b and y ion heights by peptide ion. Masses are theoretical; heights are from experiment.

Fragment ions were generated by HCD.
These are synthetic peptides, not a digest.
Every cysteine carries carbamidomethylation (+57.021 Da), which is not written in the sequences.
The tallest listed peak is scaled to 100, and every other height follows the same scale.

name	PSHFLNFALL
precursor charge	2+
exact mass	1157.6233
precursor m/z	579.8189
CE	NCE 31
mass/charge;Relative;ion
132.102;25.0;y1
245.186;48.0;y2
322.151;6.0;b3
348.677;18.0;b6++
422.211;42.0;b7++
457.730;15.0;b8++
469.219;15.0;b4
582.303;12.0;b5
696.346;40.0;b6
843.415;51.0;b7
914.452;100.0;b8
1027.536;12.0;b9

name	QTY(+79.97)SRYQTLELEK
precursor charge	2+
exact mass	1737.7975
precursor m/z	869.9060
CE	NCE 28
mass/charge;Relative;ion
147.113;82.0;y1
276.155;92.0;y2
389.239;100.0;y3
518.282;80.0;y4
631.366;17.0;y5
675.790;63.0;b10++
732.414;12.0;y6
796.853;51.0;b12++
805.877;13.0;y12++
1023.536;13.0;y8

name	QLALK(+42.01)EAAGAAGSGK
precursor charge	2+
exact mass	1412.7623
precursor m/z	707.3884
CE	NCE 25
mass/charge;Relative;ion
147.113;3.0;y1
204.134;8.0;y2
242.150;38.0;b2
291.166;7.0;y3
313.187;34.0;b3
348.188;18.0;y4
419.225;19.0;y5
426.271;28.0;b4
490.262;9.0;y6
494.757;20.0;y11++
547.283;42.0;y7
551.299;26.0;y12++
586.817;20.0;y13++
596.377;14.0;b5
618.321;39.0;y8
643.359;6.0;y14++
689.358;64.0;y9
725.419;8.0;b6
796.456;6.0;b7
818.400;100.0;y10
867.493;7.0;b8
924.515;3.0;b9
988.506;72.0;y11
995.552;4.0;b10
1066.589;4.0;b11
1101.590;40.0;y12
1172.627;62.0;y13
1285.711;1.0;y14

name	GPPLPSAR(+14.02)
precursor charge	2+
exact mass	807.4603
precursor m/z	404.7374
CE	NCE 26
mass/charge;Relative;ion
155.081;29.0;b2
189.135;4.0;y1
252.134;14.0;b3
327.700;2.0;y6++
365.218;5.0;b4
376.227;6.0;y7++
444.257;43.0;y4
557.341;8.0;y5
654.393;100.0;y6

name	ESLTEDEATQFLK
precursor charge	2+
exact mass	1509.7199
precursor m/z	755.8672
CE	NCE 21
mass/charge;Relative;ion
147.113;42.0;y1
217.082;16.0;b2
260.197;23.0;y2
330.166;16.0;b3
407.265;39.0;y3
431.214;21.0;b4
535.324;20.0;y4
560.256;14.0;b5
591.288;37.0;y10++
636.372;36.0;y5
647.830;40.0;y11++
675.283;8.0;b6
707.409;46.0;y6
804.326;7.0;b7
836.451;29.0;y7
875.363;4.0;b8
951.478;100.0;y8
1080.521;80.0;y9
1104.469;7.0;b10
1181.568;82.0;y10
1251.538;7.0;b11
1294.652;10.0;y11
1364.622;9.0;b12

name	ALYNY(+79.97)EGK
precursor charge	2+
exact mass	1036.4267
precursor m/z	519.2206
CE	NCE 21
mass/charge;Relative;ion
147.113;2.0;y1
185.128;35.0;b2
204.134;4.0;y2
333.177;3.0;y3
348.192;7.0;b3
427.160;58.0;y6++
462.235;2.0;b4
483.702;16.0;y7++
576.207;8.0;y4
690.249;31.0;y5
705.264;2.0;b5
834.307;2.0;b6
853.313;100.0;y6
966.397;1.0;y7

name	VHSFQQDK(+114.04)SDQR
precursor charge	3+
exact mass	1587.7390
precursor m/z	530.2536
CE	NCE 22
mass/charge;Relative;ion
175.119;3.0;y1
237.135;38.0;b2
300.150;4.0;b5++
303.178;57.0;y2
324.167;4.0;b3
364.180;3.0;b6++
374.191;16.0;y5++
418.204;9.0;y3
421.693;4.0;b7++
431.704;10.0;y6++
471.235;2.0;b4
495.734;4.0;y7++
505.237;42.0;y4
542.762;25.0;b8++
559.763;7.0;y8++
586.278;4.0;b9++
599.294;12.0;b5
633.297;6.0;y9++
643.792;63.0;b10++
676.813;100.0;y10++
727.352;7.0;b6
745.343;6.0;y11++
747.374;10.0;y5
842.379;8.0;b7
862.401;11.0;y6
990.460;4.0;y7

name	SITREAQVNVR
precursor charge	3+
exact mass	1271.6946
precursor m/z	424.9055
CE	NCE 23
mass/charge;Relative;ion
201.123;9.0;b2
244.153;1.0;y4++
388.230;8.0;y3
393.709;2.0;b7++
486.273;3.0;y8++
487.299;10.0;y4
536.797;100.0;y9++
593.339;2.0;y10++
615.357;2.0;y5
658.352;2.0;b6
786.410;2.0;b7

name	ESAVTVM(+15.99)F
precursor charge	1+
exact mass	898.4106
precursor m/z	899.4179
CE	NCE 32
mass/charge;Relative;ion
166.086;14.0;y1
288.119;28.0;b3
313.122;100.0;y2
387.187;12.0;b4
412.190;18.0;y3
488.235;13.0;b5
587.304;7.0;b6

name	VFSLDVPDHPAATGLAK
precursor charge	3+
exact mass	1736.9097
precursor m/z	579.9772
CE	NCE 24
mass/charge;Relative;ion
147.113;2.0;y1
247.144;19.0;b2
334.176;5.0;b3
364.719;2.0;y8++
433.248;1.0;y9++
539.288;19.0;y11++
562.287;2.0;b5
588.822;15.0;y12++
646.336;22.0;y13++
702.878;15.0;y14++
728.430;4.0;y8
746.394;100.0;y15++
819.928;15.0;y16++
1077.569;7.0;y11

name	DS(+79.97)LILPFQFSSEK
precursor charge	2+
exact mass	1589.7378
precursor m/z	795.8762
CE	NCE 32
mass/charge;Relative;ion
147.113;3.0;y1
283.033;2.0;b2
363.187;3.0;y3
396.117;8.0;b3
450.219;6.0;y4
485.237;4.0;y8++
509.201;12.0;b4
541.779;2.0;y9++
597.288;7.0;y5
725.346;6.0;y6
872.415;5.0;y7
969.468;100.0;y8
1082.552;45.0;y9
1195.636;7.0;y10

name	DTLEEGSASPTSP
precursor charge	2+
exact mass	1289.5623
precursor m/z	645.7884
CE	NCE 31
mass/charge;Relative;ion
116.071;100.0;y1
203.103;49.0;y2
217.082;22.0;b2
330.166;7.0;b3
401.203;28.0;y4
459.209;9.0;b4
488.235;8.0;y5
588.251;11.0;b5
646.304;18.0;y7
703.326;6.0;y8
890.374;8.0;b9

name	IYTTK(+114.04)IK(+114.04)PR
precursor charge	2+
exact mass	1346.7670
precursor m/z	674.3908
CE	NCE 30
mass/charge;Relative;ion
175.119;12.0;y1
272.172;60.0;y2
277.155;29.0;b2
378.202;9.0;b3
435.269;19.0;y5++
485.793;24.0;y6++
514.310;52.0;y3
536.317;50.0;y7++
617.849;29.0;y8++
627.394;69.0;y4
869.532;35.0;y5
970.579;49.0;y6
1071.627;100.0;y7
1076.610;10.0;b7

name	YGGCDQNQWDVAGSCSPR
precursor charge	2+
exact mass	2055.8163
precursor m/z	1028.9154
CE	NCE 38
mass/charge;Relative;ion
175.119;12.0;y1
221.092;11.0;b2
272.172;28.0;y2
278.114;14.0;b3
359.204;19.0;y3
438.144;8.0;b4
519.234;16.0;y4
553.171;19.0;b5
606.266;16.0;y5
663.288;77.0;y6
681.230;8.0;b6
734.325;100.0;y7
795.273;6.0;b7
833.393;91.0;y8
923.331;2.0;b8
948.420;90.0;y9
1134.500;63.0;y10
1262.558;21.0;y11
1376.601;21.0;y12
1504.660;6.0;y13